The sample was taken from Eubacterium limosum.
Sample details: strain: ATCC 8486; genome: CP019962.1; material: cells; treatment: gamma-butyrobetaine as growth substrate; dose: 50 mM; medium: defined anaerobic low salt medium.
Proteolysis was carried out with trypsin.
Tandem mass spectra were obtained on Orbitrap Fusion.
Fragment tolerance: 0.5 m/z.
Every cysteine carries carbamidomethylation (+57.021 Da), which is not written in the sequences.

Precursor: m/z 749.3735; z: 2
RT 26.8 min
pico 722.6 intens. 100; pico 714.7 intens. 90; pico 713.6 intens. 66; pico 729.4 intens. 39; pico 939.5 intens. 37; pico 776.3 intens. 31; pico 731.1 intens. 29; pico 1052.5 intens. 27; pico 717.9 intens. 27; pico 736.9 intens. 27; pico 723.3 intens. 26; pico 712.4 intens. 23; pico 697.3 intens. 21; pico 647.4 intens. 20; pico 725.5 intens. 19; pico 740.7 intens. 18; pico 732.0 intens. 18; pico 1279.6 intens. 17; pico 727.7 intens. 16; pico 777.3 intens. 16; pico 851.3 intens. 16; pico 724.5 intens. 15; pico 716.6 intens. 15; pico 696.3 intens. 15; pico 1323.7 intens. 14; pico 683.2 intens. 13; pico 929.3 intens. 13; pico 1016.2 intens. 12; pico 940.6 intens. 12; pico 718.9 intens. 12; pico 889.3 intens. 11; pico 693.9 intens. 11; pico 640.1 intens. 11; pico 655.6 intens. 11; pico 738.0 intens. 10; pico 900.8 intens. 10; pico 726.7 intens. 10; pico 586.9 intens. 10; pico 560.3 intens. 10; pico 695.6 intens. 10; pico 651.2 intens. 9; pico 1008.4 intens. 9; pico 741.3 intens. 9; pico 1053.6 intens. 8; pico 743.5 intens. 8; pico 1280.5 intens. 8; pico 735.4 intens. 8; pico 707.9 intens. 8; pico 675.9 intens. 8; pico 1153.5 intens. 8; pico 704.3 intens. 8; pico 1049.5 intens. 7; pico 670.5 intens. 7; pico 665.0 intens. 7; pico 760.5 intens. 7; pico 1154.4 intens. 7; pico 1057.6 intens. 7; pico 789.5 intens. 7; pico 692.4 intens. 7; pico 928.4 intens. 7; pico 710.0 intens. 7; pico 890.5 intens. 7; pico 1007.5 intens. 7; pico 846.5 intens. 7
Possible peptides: {"AM(+15.99)VQLYESSQGLR": "99%"}
Modifications: oxidation on M2 | Calculated mass: 1496.7293 Da | Precursor error: +2.1 ppm | Matched intensity: 34% | Bond coverage: 8 of 12 | Measured neutral mass: 1496.732 Da
Peak identities: {"722.6": "b6", "939.5": "y8", "776.3": "y7", "1052.5": "y9", "647.4": "y6", "740.7": "p-H2O 2+", "1279.6": "y11", "777.3": "y7 isotope", "851.3": "b7", "1323.7": "b12", "940.6": "y8 isotope", "560.3": "y5", "1008.4": "b9-NH3", "1053.6": "y9 isotope", "1280.5": "y11 isotope", "1153.5": "b10", "704.3": "b6-H2O", "1154.4": "b10 isotope", "1007.5": "b9-H2O"}